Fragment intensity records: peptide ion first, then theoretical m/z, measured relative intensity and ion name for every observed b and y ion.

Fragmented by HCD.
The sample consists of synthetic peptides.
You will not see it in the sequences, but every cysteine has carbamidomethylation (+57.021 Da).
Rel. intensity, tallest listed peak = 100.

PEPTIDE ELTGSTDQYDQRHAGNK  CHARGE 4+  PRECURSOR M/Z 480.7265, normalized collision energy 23
131.081/2 (y2^2+)
147.113/1 (y1)
243.134/7 (b2)
270.816/2 (y7^3+)
344.182/1 (b3)
363.513/1 (y9^3+)
389.214/1 (y4)
405.720/6 (y7^2+)
406.199/5 (y10^3+)
444.541/4 (y11^3+)
463.234/5 (y8^2+)
478.224/27 (y12^3+)
507.234/36 (y13^3+)
526.241/100 (y14^3+)
544.765/9 (y9^2+)
553.917/30 (b15^3+)
559.924/91 (y15^3+)
597.619/2 (y16^3+)
608.794/9 (y10^2+)
666.308/13 (y11^2+)
716.832/13 (y12^2+)
760.348/13 (y13^2+)
788.859/8 (y14^2+)
810.433/1 (y7)
839.382/1 (y15^2+)

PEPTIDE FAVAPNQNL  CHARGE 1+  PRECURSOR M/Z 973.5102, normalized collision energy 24
318.181/2 (b3)
374.203/2 (y3)
488.246/2 (y4)
585.299/100 (y5)
600.314/2 (b6)
656.336/33 (y6)
728.373/9 (b7)
755.405/6 (y7)
842.416/9 (b8)

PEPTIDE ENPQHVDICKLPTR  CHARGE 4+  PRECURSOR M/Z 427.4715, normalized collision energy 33
175.119/15 (y1)
187.113/8 (y3^2+)
243.655/2 (y4^2+)
244.093/2 (b2)
276.167/5 (y2)
307.703/2 (y5^2+)
353.169/1 (b6^2+)
373.219/100 (y3)
387.718/9 (y6^2+)
413.561/2 (y10^3+)
444.260/6 (y7^2+)
486.303/28 (y4)
488.598/10 (y12^3+)
501.774/5 (y8^2+)
551.308/5 (y9^2+)
606.263/1 (b5)
614.398/15 (y5)
619.837/18 (y10^2+)
683.867/1 (y11^2+)
774.429/7 (y6)
820.358/1 (b7)
887.513/2 (y7)
1002.540/7 (y8)
1101.609/2 (y9)

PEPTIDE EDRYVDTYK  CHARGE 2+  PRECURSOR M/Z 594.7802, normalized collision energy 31
147.113/60 (y1)
310.176/29 (y2)
389.672/1 (b6^2+)
401.178/6 (b3)
411.224/48 (y3)
440.196/4 (b7^2+)
472.745/21 (y7^2+)
526.251/9 (y4)
530.259/24 (y8^2+)
564.241/5 (b4)
625.319/4 (y5)
663.310/9 (b5)
778.337/100 (b6)
788.383/6 (y6)
879.384/60 (b7)
1042.448/40 (b8)

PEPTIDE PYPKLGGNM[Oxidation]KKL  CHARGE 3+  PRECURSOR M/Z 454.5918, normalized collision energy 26
132.102/2 (y1)
260.197/3 (y2)
261.123/16 (b2)
438.752/2 (y8^2+)
502.800/3 (y9^2+)
551.326/100 (y10^2+)
615.837/2 (b11^2+)
632.858/18 (y11^2+)
706.392/1 (y6)
763.413/5 (y7)
876.497/8 (y8)